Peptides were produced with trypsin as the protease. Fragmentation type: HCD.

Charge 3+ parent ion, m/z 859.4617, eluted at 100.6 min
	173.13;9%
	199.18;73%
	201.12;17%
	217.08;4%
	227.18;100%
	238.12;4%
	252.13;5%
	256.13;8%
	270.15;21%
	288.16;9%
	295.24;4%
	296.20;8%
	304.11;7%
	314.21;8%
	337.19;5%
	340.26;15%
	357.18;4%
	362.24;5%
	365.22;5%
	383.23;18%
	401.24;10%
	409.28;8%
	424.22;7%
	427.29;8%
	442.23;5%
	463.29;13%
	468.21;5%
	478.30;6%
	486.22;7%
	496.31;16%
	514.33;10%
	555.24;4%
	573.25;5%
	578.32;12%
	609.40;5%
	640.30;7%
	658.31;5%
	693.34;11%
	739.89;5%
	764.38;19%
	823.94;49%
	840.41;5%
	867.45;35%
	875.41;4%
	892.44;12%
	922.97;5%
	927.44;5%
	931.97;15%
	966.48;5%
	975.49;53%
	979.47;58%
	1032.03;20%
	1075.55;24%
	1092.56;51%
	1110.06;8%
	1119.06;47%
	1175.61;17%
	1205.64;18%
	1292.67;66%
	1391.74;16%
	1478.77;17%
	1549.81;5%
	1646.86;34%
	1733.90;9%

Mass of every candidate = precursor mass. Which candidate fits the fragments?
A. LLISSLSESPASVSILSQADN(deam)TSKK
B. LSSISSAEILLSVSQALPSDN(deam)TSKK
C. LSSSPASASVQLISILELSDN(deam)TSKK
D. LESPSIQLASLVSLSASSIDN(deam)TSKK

Best fit: A

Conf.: very strong
Peak assignments:
| m/z | ion |
|---|---|
| 362.24 | y(3) +SKK |
| 463.29 | y(4) +T |
| 578.32 | y(5) +N(deam) |
| 693.34 | y(6) +D |
| 764.38 | y(7) +A |
| 892.44 | y(8) +Q |
| 979.47 | y(9) +S |
| 1092.56 | y(10) +L |
| 1205.64 | y(11) +I |
| 1292.67 | y(12) +S |
| 1391.74 | y(13) +V |
| 1478.77 | y(14) +S |
| 739.89 | y(14)++ |
| 1549.81 | y(15) +A |
| 1646.86 | y(16) +P |
| 823.94 | y(16)++ |
| 1733.90 | y(17) +S |
| 867.45 | y(17)++ |
| 931.97 | y(18)++ +E |
| 975.49 | y(19)++ +S |
| 1032.03 | y(20)++ +L |
| 1075.55 | y(21)++ +S |
| 1119.06 | y(22)++ +S |
| 1175.61 | y(23)++ +I |
| 227.18 | b(2) +LL |
| 340.26 | b(3) +I |
| 427.29 | b(4) +S |
| 514.33 | b(5) +S |
| 875.41 | y(8)-NH3 |
| 922.97 | y(18)-H2O++ |
| 966.48 | y(19)-H2O++ |
| 1110.06 | y(22)-H2O++ |
| 409.28 | b(4)-H2O |
| 496.31 | b(5)-H2O |
| 609.40 | b(6)-H2O |
| 199.18 | a(2) |
| 173.13 | internal-IS-CO |
| 201.12 | internal-IS |
| 217.08 | internal-SE |
| 238.12 | internal-SPA-H2O |
| 256.13 | internal-SPA |
| 270.15 | internal-ISS-H2O |
| 288.16 | internal-ISS |
| 296.20 | internal-LIS-H2O |
| 304.11 | internal-SES |
| 314.21 | internal-LIS |
| 401.24 | internal-LISS |
| 442.23 | internal-PASVS |